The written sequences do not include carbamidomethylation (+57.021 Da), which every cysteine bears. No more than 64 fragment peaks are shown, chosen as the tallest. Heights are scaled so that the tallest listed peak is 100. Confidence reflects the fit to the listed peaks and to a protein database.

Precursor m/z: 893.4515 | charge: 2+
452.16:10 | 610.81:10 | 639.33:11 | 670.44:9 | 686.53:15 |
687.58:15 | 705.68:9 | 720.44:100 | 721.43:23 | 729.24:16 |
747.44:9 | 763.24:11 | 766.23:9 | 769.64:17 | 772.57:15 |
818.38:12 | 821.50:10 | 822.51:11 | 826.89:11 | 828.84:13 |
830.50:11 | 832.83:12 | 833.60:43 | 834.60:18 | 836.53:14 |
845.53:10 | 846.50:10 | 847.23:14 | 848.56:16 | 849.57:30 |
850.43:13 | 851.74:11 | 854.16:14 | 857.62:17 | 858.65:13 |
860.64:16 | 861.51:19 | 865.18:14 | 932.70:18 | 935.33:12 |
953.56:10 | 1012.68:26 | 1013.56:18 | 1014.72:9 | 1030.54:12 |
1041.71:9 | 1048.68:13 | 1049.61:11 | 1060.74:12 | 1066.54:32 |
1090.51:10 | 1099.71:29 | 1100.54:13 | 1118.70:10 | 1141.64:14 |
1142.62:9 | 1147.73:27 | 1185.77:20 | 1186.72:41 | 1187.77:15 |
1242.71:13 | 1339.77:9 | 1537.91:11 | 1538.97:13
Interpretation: TM(ox)WGFSQVLPIDTFK
Conf.: 0.90
Formula: C84H124N18O23S | Theoretical neutral mass: 1784.8807 Da | Matched intensity: 32% | Backbone bonds with an ion: 6 of 14 | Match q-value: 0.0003 | Protein: MATH domain-containing protein (At3g20370, A0A384KW99) | Protein positions: 185-199 | Organism: Arabidopsis thaliana | Precursor neutral mass: 1784.888 Da | Residues whose order the peaks leave open: T1-M2, W3-F5, P10-K15
Identified fragments: 720.44 y6+; 833.60 y7+; 932.70 y8+; 1060.74 y9+; 1147.73 y10+; 1537.91 y13+; 769.64 y13++; 639.33 b5+; 953.56 b8+; 1066.54 b9+; 721.43 y6+ M+1; 834.60 y7+ M+1; 1538.97 y13+ M+1

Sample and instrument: Sample organism: Arabidopsis thaliana. The sample: strain: Col-0; material: whole seedlings; genotype: overexpression of GFP-MRF7; treatment: GFP-Trap pull-down; time: 2 weeks; medium: half-strength MS agar; extract: GFP-Trap co-immunoprecipitate, in-gel trypsin digest. For digestion, trypsin was used. Setup: LTQ Orbitrap Velos, CID. Fragment tolerance: 0.5 m/z.